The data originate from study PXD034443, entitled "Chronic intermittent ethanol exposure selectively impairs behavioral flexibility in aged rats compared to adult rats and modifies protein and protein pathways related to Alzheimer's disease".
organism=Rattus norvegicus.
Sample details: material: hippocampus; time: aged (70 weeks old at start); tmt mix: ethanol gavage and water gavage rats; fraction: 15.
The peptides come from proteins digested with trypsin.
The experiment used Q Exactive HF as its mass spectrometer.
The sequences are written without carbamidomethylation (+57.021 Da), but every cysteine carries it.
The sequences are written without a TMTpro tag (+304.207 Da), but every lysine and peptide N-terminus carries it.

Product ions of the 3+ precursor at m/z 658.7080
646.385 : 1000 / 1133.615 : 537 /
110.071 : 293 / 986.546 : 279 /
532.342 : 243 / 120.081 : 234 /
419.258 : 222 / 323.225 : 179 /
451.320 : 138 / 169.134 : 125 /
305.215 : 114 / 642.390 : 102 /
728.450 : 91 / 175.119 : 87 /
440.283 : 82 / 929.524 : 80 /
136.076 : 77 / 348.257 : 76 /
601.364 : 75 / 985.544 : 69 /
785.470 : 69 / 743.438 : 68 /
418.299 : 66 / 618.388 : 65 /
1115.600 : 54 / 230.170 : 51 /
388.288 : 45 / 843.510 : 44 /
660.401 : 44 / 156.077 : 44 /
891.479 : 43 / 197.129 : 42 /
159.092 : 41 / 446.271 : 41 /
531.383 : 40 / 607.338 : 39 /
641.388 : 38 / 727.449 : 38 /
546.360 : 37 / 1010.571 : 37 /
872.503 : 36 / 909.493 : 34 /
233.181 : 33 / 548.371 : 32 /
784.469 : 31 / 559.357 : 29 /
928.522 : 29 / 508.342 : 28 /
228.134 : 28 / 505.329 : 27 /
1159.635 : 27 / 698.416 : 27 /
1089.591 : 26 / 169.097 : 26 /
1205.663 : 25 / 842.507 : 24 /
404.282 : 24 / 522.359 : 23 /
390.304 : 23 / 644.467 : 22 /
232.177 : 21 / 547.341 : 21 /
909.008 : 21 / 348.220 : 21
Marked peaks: 175.12: y1 +R, 446.27: y4 +TGL, 559.36: y5 +L, 727.45: y7 +PA, 784.47: y8 +G, 928.52: y10 +GS, 985.54: y11 +G, 419.26: b1 +N, 532.34: b2 +L, 646.39: b3 +N, 743.44: b4 +P, 842.51: b5 +V, 607.34: y13-18^2+, 618.39: a3, 120.08: immonium F, 305.22: tag ion
Sequences that fit:
  NLNPVFGGSGPALTGLR 0.99
Modifications: only the fixed ones | Formula: C82[13C]7H145N23[15N]2O25 | Calculated mass: 1973.1019 Da | Mass error: +0.1 ppm | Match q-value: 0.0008 | Protein: Ubiquitin carboxyl-terminal hydrolase 8 (Usp8, D3ZN39) | Position in protein: 727-743 | Organism: Rattus norvegicus | Neutral mass: 1973.102 Da | Order taken from the database: G8-S9, P11-A12, T14-L16